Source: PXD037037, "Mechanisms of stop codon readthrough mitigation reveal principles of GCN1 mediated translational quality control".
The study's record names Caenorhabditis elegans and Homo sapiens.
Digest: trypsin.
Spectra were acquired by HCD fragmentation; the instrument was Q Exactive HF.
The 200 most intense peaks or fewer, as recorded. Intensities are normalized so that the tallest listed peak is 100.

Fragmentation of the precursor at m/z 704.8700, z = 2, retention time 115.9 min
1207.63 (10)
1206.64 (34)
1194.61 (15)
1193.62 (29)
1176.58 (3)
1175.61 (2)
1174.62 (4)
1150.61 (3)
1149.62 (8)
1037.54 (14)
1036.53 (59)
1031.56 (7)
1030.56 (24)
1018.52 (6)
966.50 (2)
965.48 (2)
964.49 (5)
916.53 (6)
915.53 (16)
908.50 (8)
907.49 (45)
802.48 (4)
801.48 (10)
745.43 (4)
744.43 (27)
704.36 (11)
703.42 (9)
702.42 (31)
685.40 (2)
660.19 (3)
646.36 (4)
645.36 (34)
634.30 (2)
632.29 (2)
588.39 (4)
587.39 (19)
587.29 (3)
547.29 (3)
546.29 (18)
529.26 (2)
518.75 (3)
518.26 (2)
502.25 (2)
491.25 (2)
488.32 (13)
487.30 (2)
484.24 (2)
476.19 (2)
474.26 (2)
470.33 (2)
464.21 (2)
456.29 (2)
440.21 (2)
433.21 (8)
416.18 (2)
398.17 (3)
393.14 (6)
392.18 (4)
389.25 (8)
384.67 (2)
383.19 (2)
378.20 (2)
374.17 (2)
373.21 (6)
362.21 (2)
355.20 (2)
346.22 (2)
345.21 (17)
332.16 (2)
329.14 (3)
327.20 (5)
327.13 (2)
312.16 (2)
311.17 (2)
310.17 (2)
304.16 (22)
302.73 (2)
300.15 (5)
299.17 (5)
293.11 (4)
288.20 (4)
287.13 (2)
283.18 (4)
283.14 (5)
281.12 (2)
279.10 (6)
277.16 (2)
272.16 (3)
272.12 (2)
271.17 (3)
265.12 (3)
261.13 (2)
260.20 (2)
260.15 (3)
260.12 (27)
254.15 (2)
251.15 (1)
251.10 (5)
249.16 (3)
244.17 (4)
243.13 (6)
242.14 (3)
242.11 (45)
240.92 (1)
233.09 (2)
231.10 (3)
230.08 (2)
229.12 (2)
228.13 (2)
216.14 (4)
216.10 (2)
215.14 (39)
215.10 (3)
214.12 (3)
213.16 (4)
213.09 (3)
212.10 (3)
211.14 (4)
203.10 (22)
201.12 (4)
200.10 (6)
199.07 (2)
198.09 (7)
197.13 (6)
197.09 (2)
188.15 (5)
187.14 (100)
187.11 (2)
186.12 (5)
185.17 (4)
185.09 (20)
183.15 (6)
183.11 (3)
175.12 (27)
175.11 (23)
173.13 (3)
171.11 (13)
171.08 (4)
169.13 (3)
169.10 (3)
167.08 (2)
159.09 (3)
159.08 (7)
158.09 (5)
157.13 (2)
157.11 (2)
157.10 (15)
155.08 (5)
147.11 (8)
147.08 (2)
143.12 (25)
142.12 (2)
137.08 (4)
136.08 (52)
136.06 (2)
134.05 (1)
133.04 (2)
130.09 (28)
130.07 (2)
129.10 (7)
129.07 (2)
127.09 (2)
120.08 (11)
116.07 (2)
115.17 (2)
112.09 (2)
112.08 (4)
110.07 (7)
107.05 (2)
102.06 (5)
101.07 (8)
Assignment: TTGIEYVVLEER
Probability: 99%
Mods: none
Formula: C62H101N15O22
Calculated monoisotopic mass: 1407.7246 Da
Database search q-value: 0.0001
Source protein: Isoleucine--tRNA ligase, cytoplasmic (iars-1, Q21926)
Residues whose order the peaks leave open: none
Explained peaks: 175.12 = y1 | 304.16 = y2 | 433.21 = y3 | 546.29 = y4 | 645.36 = y5 | 744.43 = y6 | 907.49 = y7 | 1036.53 = y8 | 1149.62 = y9 | 1206.64 = y10 | 203.10 = b2 | 260.12 = b3 | 373.21 = b4 | 502.25 = b5 | 157.11 = y1-H2O | 158.09 = y1-NH3 | 287.13 = y2-NH3 | 416.18 = y3-NH3 | 1018.52 = y8-H2O | 185.09 = b2-H2O | 242.11 = b3-H2O | 355.20 = b4-H2O | 484.24 = b5-H2O | 175.11 = a2 | 345.21 = a4 | 474.26 = a5 | 143.12 = internal-GI-CO | 159.08 = internal-TG | 171.11 = internal-GI | 185.17 = internal-VL-CO | 213.16 = internal-VL | 215.14 = internal-IE-CO | 243.13 = internal-IE | 265.12 = internal-EY-CO | 293.11 = internal-EY | 300.15 = internal-GIE | 362.21 = internal-YVV | 374.17 = internal-EYV-H2O | 392.18 = internal-EYV | 491.25 = internal-EYVV | 102.06 = imm E | 112.09 = imm R-NH3 | 136.08 = imm Y | 137.08 = imm Y 13C | 216.14 = internal-IE-CO 13C | 261.13 = b3 13C | 346.22 = a4 13C | 547.29 = y4 13C | 646.36 = y5 13C | 745.43 = y6 13C | 908.50 = y7 13C | 1037.54 = y8 13C | 1207.63 = y10 13C